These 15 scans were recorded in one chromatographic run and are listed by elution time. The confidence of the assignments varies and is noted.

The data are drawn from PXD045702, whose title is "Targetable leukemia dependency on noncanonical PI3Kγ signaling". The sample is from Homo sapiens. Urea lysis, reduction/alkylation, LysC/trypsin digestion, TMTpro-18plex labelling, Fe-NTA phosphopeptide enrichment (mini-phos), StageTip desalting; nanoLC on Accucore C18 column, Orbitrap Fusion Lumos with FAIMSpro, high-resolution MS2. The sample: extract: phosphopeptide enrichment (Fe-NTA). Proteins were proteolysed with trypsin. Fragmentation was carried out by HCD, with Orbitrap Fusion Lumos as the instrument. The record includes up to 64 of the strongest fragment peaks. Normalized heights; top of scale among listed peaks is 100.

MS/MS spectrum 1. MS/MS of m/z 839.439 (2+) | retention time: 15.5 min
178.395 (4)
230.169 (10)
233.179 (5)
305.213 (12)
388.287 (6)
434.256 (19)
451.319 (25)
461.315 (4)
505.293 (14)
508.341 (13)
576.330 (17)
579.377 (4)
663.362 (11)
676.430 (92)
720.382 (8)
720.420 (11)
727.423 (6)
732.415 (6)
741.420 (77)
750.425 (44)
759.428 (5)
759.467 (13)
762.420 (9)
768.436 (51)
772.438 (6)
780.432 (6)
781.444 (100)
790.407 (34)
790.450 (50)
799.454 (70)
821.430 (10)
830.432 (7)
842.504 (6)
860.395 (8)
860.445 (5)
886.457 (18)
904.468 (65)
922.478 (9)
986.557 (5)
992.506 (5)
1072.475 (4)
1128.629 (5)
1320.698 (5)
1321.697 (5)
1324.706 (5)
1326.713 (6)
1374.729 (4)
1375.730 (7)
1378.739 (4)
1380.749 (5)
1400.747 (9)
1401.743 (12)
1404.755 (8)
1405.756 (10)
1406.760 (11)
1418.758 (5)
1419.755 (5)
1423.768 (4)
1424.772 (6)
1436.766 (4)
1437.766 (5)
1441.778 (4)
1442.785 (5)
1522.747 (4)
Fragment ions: y1 at 451.32 | y2 at 579.38 | y3 at 676.43 | b1 at 434.26 | b2 at 505.29 | b3 at 576.33 | b4 at 663.36 | b5 at 720.38 | b6 at 821.43 | y4-98 at 759.47 | b7-98 at 904.47 | precursor-98^2 at 790.45 | precursor-18^2 at 830.43 | tag ion at 305.21
Likeliest peptide: [+304.2071]-EAASGTT[+79.9663]PQK[+304.2071] (99%)

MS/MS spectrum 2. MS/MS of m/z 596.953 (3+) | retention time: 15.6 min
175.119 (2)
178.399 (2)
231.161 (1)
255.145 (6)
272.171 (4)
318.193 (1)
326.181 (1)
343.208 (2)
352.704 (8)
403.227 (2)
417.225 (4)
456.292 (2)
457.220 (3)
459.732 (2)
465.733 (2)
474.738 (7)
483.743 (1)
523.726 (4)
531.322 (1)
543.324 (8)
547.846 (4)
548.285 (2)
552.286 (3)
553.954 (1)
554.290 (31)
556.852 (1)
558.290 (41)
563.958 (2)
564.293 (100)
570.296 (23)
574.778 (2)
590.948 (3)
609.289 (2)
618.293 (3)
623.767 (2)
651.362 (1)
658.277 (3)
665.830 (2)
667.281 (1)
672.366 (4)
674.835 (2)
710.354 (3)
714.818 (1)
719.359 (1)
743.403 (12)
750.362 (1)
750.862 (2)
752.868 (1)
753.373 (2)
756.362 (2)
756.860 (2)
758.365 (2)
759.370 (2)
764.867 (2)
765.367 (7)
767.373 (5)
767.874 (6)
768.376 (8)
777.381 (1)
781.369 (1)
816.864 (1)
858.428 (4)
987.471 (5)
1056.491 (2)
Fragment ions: y1 at 175.12 | y2 at 272.17 | y3 at 343.21 | y4 at 456.29 | y5 at 543.32 | y6 at 672.37 | y7 at 743.40 | y8 at 858.43 | y9 at 987.47 | b1^2 at 231.16 | b3^2 at 318.19 | b6^2 at 523.73 | b8^2 at 623.77 | b9^2 at 667.28 | y2-17 at 255.15 | y3-17 at 326.18 | y10-98 at 1056.49 | b2-17 at 531.32 | b4-98^2 at 352.70 | b5-98^2 at 417.23 | b6-98^2 at 474.74 | b8-98^2 at 574.78 | b9-98^2 at 618.29 | b9-18^2 at 658.28 | b10-98^2 at 674.84 | b10-18^2 at 714.82 | b11-98^2 at 710.35 | precursor-98^3 at 564.29 | precursor-18^3 at 590.95
Likeliest peptide: [+304.2071]-RSSS[+79.9663]EDAESLAPR (95%)

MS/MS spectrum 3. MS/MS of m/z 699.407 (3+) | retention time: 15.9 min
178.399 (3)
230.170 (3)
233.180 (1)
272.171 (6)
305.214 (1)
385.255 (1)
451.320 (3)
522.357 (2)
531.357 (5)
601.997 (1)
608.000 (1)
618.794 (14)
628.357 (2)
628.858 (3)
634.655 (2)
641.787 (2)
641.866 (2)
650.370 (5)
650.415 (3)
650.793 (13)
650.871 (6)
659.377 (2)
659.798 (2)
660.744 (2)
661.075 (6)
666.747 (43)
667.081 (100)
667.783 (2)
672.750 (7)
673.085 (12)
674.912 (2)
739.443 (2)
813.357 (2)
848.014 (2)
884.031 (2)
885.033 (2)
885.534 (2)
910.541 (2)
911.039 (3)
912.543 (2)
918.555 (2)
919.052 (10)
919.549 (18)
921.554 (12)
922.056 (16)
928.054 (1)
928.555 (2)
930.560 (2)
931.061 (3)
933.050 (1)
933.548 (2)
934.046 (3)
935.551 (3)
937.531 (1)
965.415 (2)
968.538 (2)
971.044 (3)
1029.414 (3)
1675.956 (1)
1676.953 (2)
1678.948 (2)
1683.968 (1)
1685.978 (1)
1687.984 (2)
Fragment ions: y1 at 451.32 | y2 at 522.36 | y4 at 650.42 | y7 at 937.53 | b6^2 at 659.38 | b4-98^2 at 531.36 | b6-18^2 at 650.37 | b6-17^2 at 650.87 | b7-98^2 at 674.91 | precursor-98^3 at 666.75 | tag ion at 305.21 | precursor-98^3+i at 667.08
Likeliest peptide: [+304.2071]-RK[+304.2071]VS[+79.9663]SAEGAAK[+304.2071] (99%)

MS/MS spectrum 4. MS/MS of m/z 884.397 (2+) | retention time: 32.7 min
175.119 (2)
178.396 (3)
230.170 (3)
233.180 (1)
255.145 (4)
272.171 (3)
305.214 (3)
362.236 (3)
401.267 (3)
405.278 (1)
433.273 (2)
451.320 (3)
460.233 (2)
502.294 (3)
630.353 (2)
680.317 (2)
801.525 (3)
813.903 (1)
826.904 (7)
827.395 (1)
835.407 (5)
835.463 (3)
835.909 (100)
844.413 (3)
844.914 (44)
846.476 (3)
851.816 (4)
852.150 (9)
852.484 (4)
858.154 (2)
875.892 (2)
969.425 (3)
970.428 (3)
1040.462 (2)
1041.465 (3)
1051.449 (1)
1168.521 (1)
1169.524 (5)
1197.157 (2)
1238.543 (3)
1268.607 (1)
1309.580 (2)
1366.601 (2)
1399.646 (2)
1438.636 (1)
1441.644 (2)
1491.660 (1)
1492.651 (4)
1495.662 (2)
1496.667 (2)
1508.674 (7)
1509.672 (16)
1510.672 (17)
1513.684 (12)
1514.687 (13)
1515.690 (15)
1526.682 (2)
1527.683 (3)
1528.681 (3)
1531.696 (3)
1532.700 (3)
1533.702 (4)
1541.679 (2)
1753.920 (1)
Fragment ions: y1 at 175.12 | y2 at 272.17 | y4 at 460.23 | y6 at 680.32 | y9 at 969.43 | y10 at 1040.46 | y11 at 1168.52 | b1 at 362.24 | b2 at 433.27 | y2-17 at 255.15 | b3-98 at 502.29 | b4-98 at 630.35 | a2 at 405.28 | precursor-98^2 at 835.41 | tag ion at 305.21
Likeliest peptide: [+304.2071]-GAS[+79.9663]QAGMTGYGMPR (90%)

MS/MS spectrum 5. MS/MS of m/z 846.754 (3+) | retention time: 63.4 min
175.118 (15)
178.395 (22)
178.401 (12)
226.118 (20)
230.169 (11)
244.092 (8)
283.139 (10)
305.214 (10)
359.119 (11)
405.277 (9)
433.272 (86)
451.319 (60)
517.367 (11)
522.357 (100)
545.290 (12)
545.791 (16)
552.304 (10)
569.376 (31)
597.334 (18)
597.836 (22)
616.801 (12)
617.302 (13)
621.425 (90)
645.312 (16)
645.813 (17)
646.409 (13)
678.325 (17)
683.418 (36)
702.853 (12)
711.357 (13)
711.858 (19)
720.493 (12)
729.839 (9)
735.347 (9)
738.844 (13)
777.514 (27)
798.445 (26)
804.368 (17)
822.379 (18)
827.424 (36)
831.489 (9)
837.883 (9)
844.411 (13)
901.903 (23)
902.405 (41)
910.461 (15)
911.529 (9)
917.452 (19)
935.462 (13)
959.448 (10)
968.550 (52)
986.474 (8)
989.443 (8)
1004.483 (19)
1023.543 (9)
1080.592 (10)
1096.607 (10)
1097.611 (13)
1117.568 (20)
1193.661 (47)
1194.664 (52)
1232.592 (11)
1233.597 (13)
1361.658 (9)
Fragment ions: y1 at 451.32 | y2 at 522.36 | y3 at 621.43 | y4 at 720.49 | y5 at 777.51 | b3 at 678.33 | b4 at 735.35 | b5 at 822.38 | b6 at 935.46 | b2-18 at 545.29 | b5-18 at 804.37 | b6-18 at 917.45 | b7-98 at 1004.48 | b8-98 at 1117.57 | b9-98 at 1232.59 | internal DGA at 244.09 | internal DGAD at 359.12 | tag ion at 305.21 | b9-98+i at 1233.60
Likeliest peptide: [+304.2071]-EEDGSLS[+79.9663]LDGADSTGVVAK[+304.2071] (98%)

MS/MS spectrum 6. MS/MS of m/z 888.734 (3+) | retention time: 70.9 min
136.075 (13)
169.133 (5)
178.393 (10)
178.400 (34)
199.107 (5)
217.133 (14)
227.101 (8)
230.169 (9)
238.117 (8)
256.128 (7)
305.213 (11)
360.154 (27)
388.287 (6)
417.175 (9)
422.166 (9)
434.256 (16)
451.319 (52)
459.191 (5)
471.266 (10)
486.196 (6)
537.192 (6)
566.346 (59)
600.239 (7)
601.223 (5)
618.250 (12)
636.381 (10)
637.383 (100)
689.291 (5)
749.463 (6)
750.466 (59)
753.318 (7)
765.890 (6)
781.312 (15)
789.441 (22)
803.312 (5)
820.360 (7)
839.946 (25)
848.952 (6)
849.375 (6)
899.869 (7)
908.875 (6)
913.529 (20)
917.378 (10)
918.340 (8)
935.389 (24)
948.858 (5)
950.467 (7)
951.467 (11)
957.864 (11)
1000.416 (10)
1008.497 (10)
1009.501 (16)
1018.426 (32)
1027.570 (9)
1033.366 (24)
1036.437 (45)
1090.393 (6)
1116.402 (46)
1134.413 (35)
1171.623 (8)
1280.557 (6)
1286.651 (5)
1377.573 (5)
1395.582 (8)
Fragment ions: y1 at 451.32 | y2 at 566.35 | y3 at 637.38 | y4 at 750.47 | y5 at 913.53 | y6 at 1027.57 | y8 at 1171.62 | y9 at 1286.65 | y11^2 at 765.89 | b1 at 434.26 | b4 at 803.31 | b5 at 918.34 | b6 at 1033.37 | b7 at 1134.41 | b5-98 at 820.36 | b6-98 at 935.39 | b7-98 at 1036.44 | b7-18 at 1116.40 | b9-98 at 1280.56 | b10-98 at 1395.58 | internal TP at 199.11 | internal PFD at 360.15 | internal PFDG at 417.18 | internal GSNY at 422.17 | internal PFDGSN at 618.25 | Y immonium at 136.08 | tag ion at 305.21
Likeliest peptide: [+304.2071]-ES[+79.9663]SDDDTPFDGSNYLADK[+304.2071] (55%); or [+304.2071]-ESS[+79.9663]DDDTPFDGSNYLADK[+304.2071] (40%)
Same sequence; the site is what is uncertain.

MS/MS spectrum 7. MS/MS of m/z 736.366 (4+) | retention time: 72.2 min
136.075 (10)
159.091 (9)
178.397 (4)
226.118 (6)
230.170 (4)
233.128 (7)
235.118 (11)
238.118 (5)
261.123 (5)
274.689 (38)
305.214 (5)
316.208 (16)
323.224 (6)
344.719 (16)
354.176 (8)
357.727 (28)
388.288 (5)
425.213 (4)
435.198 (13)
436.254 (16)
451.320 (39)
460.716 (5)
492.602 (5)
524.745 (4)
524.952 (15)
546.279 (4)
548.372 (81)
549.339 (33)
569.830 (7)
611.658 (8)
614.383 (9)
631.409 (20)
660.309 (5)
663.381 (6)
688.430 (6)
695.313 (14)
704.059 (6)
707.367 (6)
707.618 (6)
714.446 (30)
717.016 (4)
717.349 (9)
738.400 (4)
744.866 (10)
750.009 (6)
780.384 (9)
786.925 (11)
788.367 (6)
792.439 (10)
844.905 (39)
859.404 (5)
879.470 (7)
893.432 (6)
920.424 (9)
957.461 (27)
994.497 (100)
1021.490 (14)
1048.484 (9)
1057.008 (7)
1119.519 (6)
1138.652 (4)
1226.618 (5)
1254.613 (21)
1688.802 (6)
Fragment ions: y1 at 451.32 | y2 at 548.37 | y2^2 at 274.69 | b1 at 436.25 | b2 at 549.34 | b4 at 792.44 | b5 at 879.47 | b6 at 994.50 | b8 at 1254.61 | b10^2 at 744.87 | b11^2 at 780.38 | b12 at 1688.80 | b12^2 at 844.91 | b13^2 at 893.43 | b14^2 at 957.46 | b15^2 at 1021.49 | b16^2 at 1057.01 | y3-98 at 631.41 | y3-98^2 at 316.21 | a8 at 1226.62 | internal PQ at 226.12 | internal PY-28 at 233.13 | internal PH at 235.12 | internal PY at 261.12 | internal PQQ at 354.18 | internal PQQA at 425.21 | internal PHAE at 435.20 | internal PHAEPQ at 660.31 | internal PYPHAE at 695.31 | Y immonium at 136.08 | W immonium at 159.09 | tag ion at 305.21
Likeliest peptide: [+304.2071]-MLWGSDPYPHAEPQQATT[+79.9663]PK[+304.2071] (99%)

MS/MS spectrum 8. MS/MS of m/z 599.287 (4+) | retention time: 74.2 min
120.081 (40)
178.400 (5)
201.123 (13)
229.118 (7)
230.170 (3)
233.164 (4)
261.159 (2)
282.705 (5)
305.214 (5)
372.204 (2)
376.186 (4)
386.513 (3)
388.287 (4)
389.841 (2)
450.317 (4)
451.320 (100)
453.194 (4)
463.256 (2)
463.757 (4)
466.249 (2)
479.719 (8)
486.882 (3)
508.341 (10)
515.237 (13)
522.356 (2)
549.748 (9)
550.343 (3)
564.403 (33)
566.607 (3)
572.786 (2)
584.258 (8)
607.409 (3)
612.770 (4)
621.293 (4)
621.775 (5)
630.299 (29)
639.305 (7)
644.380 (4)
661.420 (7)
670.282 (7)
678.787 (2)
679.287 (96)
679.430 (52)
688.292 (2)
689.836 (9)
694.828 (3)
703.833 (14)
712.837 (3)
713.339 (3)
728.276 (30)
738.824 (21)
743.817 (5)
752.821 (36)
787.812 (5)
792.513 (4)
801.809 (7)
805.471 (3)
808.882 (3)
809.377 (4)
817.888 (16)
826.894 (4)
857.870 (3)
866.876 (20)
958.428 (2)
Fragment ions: y1 at 451.32 | y2 at 564.40 | y2^2 at 282.71 | y3 at 679.43 | y4 at 792.51 | y12^2 at 826.89 | b5 at 958.43 | b5^2 at 479.72 | b6^2 at 515.24 | b10^2 at 728.28 | b11^2 at 801.81 | y3-18 at 661.42 | y12-18^2 at 817.89 | b3-98 at 644.38 | b6-98^2 at 466.25 | b7-98^2 at 549.75 | b9-98^2 at 621.78 | b10-98^2 at 679.29 | b11-98^2 at 752.82 | b13-98^2 at 866.88 | internal LD-28 at 201.12 | internal LD at 229.12 | internal FL-28 at 233.16 | internal FL at 261.16 | internal DFL at 376.19 | F immonium at 120.08 | tag ion at 305.21
Likeliest peptide: [+304.2071]-RNS[+79.9663]SEAS[+79.9663]SGDFLDLK[+304.2071] (90%); or [+304.2071]-RNS[+79.9663]SEASS[+79.9663]GDFLDLK[+304.2071] (5%)
Same sequence; the site is what is uncertain.

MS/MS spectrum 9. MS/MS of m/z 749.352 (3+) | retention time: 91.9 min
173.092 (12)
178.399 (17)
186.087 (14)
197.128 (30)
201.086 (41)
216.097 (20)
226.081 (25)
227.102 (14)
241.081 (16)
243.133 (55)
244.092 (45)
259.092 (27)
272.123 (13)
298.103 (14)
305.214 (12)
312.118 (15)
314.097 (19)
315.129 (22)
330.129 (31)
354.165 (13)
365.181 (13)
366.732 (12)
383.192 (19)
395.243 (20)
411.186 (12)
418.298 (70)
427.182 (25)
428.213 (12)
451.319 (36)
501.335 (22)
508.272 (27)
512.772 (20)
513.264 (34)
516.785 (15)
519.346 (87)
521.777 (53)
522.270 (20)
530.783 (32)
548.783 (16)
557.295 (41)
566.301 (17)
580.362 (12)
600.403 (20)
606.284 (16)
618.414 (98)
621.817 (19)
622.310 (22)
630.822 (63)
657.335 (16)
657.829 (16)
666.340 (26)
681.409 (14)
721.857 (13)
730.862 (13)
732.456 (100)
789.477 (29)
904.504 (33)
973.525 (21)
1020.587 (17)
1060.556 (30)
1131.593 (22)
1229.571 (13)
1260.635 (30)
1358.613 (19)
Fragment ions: b1 at 418.30 | b2 at 519.35 | b3 at 618.41 | b4 at 732.46 | b5 at 789.48 | b6 at 904.50 | b9 at 1229.57 | b10 at 1358.61 | y2-18 at 243.13 | y4-18 at 428.21 | b2-18 at 501.34 | b3-18 at 600.40 | b7-98 at 973.53 | b8-98 at 1060.56 | b9-98 at 1131.59 | b10-98 at 1260.64 | internal AEA at 272.12 | internal EAE-18 at 312.12 | internal ANE at 315.13 | internal EAE at 330.13 | tag ion at 305.21
Likeliest peptide: [+304.2071]-ITVNGDS[+79.9663]SAEAEELANEI (80%); or [+304.2071]-ITVNGDSS[+79.9663]AEAEELANEI (15%)
Same sequence; the site is what is uncertain.

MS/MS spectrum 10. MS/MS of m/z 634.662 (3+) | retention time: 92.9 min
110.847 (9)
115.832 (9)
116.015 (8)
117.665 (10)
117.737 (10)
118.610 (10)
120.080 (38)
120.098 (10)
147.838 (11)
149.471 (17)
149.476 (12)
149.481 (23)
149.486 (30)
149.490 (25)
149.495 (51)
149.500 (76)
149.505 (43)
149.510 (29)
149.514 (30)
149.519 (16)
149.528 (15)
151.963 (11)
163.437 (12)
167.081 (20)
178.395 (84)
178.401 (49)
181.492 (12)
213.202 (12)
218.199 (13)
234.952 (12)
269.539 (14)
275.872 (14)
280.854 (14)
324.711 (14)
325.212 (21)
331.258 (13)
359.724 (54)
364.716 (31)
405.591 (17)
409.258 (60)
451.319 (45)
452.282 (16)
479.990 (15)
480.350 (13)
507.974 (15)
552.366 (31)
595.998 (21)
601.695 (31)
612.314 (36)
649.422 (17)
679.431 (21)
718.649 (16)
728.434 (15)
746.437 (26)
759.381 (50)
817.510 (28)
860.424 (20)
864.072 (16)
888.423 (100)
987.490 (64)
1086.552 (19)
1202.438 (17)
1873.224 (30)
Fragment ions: y1 at 451.32 | y2 at 552.37 | y3 at 649.42 | y3^2 at 325.21 | b1 at 452.28 | b2 at 612.31 | b3 at 759.38 | b4 at 888.42 | b5 at 987.49 | b6 at 1086.55 | y4-98^2 at 359.72 | y5-98 at 817.51 | y5-98^2 at 409.26 | a4 at 860.42 | F immonium at 120.08
Likeliest peptide: [+304.2071]-FC[+57.0215]FEVVS[+79.9663]PTK[+304.2071] (99%)

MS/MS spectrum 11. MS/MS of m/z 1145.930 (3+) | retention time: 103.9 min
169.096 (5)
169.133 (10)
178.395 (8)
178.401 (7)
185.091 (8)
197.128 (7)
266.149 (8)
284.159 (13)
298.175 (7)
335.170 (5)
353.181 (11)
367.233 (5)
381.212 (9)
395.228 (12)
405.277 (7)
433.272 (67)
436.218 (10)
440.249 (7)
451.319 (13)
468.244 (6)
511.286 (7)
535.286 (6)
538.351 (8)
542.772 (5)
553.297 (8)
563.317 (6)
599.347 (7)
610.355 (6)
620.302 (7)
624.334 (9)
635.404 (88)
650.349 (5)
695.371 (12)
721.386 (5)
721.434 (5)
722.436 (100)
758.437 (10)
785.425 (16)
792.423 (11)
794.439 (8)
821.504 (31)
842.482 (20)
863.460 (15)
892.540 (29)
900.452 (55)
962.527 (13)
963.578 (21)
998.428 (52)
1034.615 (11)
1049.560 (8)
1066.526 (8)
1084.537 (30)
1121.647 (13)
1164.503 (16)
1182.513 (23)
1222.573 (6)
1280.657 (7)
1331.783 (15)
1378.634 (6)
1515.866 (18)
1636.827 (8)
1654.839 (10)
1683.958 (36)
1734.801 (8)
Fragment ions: y1 at 451.32 | y2 at 538.35 | y3 at 635.40 | y4 at 722.44 | y5 at 821.50 | y6 at 892.54 | y7 at 963.58 | y8 at 1034.62 | y9 at 1121.65 | y11 at 1331.78 | y13 at 1515.87 | y13^2 at 758.44 | y15 at 1683.96 | y15^2 at 842.48 | b1 at 433.27 | b5 at 998.43 | b7 at 1182.51 | b9 at 1378.63 | b3-98 at 599.35 | b4-98 at 785.43 | b5-98 at 900.45 | b7-98 at 1084.54 | b7-18 at 1164.50 | b9-98 at 1280.66 | b13-98 at 1654.84 | b13-18 at 1734.80 | a1 at 405.28 | internal PA at 169.10 | internal PV-28 at 169.13 | internal PS at 185.09 | internal PV at 197.13 | internal PAP at 266.15 | internal SPV at 284.16 | internal TVP at 298.18 | internal PAPS at 353.18 | internal PSPV at 381.21 | internal PSPL at 395.23 | internal PLSAA at 440.25 | internal PSPVS at 468.24 | internal PLSAAA at 511.29 | internal PSPLSA at 553.30 | internal PAPSPL at 563.32
Likeliest peptide: [+304.2071]-QPS[+79.9663]WDPSPVSSTVPAPSPLSAAAVSPSK[+304.2071] (99%)

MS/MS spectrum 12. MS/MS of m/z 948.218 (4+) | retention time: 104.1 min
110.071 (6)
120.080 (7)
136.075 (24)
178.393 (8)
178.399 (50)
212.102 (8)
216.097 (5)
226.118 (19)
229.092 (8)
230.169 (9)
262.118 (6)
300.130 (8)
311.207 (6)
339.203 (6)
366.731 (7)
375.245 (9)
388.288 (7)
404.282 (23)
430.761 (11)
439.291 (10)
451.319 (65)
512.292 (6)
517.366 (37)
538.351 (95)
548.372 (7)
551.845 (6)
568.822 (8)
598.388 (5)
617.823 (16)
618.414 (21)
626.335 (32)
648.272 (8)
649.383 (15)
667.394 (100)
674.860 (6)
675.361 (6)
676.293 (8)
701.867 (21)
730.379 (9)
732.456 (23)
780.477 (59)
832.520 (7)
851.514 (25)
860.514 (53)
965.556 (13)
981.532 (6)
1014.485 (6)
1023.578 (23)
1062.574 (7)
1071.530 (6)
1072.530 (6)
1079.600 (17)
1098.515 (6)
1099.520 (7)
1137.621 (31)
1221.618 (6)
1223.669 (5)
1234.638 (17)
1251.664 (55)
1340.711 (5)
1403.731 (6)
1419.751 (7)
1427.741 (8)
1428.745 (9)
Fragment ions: y1 at 451.32 | y2 at 538.35 | y3 at 667.39 | y4 at 780.48 | y5 at 851.51 | y6 at 965.56 | y7 at 1079.60 | y9 at 1340.71 | y10 at 1427.74 | b1 at 404.28 | b2 at 517.37 | b3 at 618.41 | b4 at 732.46 | b5 at 860.51 | b6 at 1023.58 | b7 at 1137.62 | b8 at 1251.66 | b10 at 1419.75 | y3-18 at 649.38 | y7-17 at 1062.57 | b8-17 at 1234.64 | a5 at 832.52 | a8 at 1223.67 | internal NP at 212.10 | internal TN at 216.10 | internal PAG at 226.12 | internal NN at 229.09 | internal NF at 262.12 | internal NNA at 300.13 | internal PAGL at 339.20 | F immonium at 120.08 | Y immonium at 136.08 | y10+i at 1428.75
Likeliest peptide: [+304.2071]-VITNQYNNPAGLYS[+79.9663]SENISNFNNALESK[+304.2071] (45%); or [+304.2071]-VITNQYNNPAGLYSS[+79.9663]ENISNFNNALESK[+304.2071] (45%)
Same sequence; the site is what is uncertain.

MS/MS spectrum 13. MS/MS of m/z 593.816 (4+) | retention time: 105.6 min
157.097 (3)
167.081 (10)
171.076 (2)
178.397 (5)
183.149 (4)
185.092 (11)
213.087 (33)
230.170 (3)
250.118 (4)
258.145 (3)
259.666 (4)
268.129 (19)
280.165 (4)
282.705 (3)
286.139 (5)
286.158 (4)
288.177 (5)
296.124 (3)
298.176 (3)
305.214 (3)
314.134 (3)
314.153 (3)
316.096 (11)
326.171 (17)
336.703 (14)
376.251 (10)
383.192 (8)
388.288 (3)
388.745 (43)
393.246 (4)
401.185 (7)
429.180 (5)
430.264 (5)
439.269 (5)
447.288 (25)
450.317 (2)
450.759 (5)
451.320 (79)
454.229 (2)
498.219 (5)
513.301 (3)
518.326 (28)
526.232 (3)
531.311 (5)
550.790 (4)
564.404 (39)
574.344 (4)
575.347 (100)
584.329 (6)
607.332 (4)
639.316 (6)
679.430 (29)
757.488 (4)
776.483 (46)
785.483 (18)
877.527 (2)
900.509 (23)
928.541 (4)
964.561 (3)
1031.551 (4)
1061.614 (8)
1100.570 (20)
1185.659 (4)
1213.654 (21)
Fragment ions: y1 at 451.32 | y2 at 564.40 | y2^2 at 282.71 | y3 at 679.43 | y4 at 776.48 | y4^2 at 388.75 | y5 at 877.53 | y5^2 at 439.27 | y6 at 964.56 | y7 at 1061.61 | y7^2 at 531.31 | b1 at 376.25 | b2 at 447.29 | b3 at 518.33 | b4 at 575.35 | b6 at 785.48 | b7 at 900.51 | b8 at 1031.55 | y5-18^2 at 430.26 | b9-98 at 1100.57 | b10-98 at 1213.65 | a6 at 757.49 | internal PS-28 at 157.10 | internal PS-18 at 167.08 | internal PS at 185.09 | internal PD at 213.09 | internal PST-18 at 268.13 | internal LPS-18 at 280.17 | internal PST at 286.14 | internal TPD-18 at 296.12 | internal LPS at 298.18 | internal TPD at 314.13 | internal PLD at 326.17 | internal GPLD at 383.19 | internal PSTPD at 498.22 | tag ion at 305.21
Likeliest peptide: [+304.2071]-AAAGPLDMS[+79.9663]LPSTPDIK[+304.2071] (99%)

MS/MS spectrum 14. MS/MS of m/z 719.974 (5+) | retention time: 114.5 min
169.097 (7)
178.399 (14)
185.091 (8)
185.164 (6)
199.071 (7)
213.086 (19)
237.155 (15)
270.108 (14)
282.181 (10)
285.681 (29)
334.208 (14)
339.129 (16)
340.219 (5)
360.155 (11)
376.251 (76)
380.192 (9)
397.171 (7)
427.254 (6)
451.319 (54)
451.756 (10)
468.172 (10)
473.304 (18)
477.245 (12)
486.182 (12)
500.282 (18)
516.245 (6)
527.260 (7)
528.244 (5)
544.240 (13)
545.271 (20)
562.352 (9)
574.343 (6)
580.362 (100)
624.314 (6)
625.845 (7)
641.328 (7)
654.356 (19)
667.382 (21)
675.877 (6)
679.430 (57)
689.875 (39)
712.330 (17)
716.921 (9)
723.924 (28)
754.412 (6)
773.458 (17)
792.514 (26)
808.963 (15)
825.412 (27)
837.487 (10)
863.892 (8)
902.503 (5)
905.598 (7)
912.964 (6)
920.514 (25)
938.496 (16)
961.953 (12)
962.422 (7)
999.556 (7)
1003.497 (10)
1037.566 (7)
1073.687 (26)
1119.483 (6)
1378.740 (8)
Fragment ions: y1 at 451.32 | y2 at 580.36 | y3 at 679.43 | y3^2 at 340.22 | y4 at 792.51 | y5 at 905.60 | y7 at 1073.69 | y10^2 at 716.92 | y12^2 at 808.96 | b1 at 376.25 | b2 at 473.30 | y2-18 at 562.35 | b7-98 at 920.51 | internal AP at 169.10 | internal PS at 185.09 | internal PD at 213.09 | internal PDG at 270.11 | internal PAL at 282.18 | internal PDF at 360.16 | internal PPGGA at 380.19 | internal PSPD at 397.17 | internal PPPGGA at 477.25 | internal PDGSE at 486.18 | internal PDFPA at 528.24 | internal PSPDF at 544.24 | internal PDFPAL at 641.33
Likeliest peptide: [+304.2071]-APPPPSS[+79.9663]PPPGGAPDGSEPSPDFPALLVEK[+304.2071] (65%); or [+304.2071]-APPPPS[+79.9663]SPPPGGAPDGSEPSPDFPALLVEK[+304.2071] (20%)
Same sequence; the site is what is uncertain.

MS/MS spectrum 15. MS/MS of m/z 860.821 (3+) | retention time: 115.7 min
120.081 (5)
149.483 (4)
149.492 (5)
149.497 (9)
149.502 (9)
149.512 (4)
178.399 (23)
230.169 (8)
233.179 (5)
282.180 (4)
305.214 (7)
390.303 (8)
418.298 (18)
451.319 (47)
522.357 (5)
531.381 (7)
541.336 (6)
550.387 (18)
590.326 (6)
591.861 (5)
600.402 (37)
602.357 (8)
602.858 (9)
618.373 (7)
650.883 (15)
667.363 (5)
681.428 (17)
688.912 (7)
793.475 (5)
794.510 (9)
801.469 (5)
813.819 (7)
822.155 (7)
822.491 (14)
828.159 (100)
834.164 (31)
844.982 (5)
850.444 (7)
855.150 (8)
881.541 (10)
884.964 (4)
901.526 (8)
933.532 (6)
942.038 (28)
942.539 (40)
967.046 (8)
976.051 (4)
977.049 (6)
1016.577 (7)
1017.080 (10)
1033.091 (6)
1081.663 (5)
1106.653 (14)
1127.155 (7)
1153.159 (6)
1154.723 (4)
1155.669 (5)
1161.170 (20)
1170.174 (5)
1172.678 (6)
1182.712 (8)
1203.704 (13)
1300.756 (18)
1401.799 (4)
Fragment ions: y1 at 451.32 | y2 at 550.39 | y3 at 681.43 | y4 at 794.51 | y5 at 881.54 | y7 at 1106.65 | y8 at 1203.70 | y8^2 at 602.36 | y9 at 1300.76 | y9^2 at 650.88 | y10 at 1401.80 | y14^2 at 942.04 | b1 at 418.30 | b2 at 531.38 | b7^2 at 590.33 | y14-17^2 at 933.53 | y16-98^2 at 1033.09 | b3-98 at 600.40 | b7-98 at 1081.66 | b7-98^2 at 541.34 | b8-98 at 1182.71 | b8-98^2 at 591.86 | b10-98^2 at 688.91 | b12-98^2 at 801.47 | b13-98^2 at 844.98 | b13-18^2 at 884.96 | b14-98^2 at 901.53 | b15-98^2 at 967.05 | b16-98^2 at 1016.58 | a1 at 390.30 | precursor-98^3 at 828.16 | precursor-17^3 at 855.15 | tag ion at 305.21 | y8^2+i at 602.86 | y14^2+i at 942.54 | b16-98^2+i at 1017.08
Likeliest peptide: [+304.2071]-LLS[+79.9663]PLRDTPPPQSLMVK[+304.2071] (99%)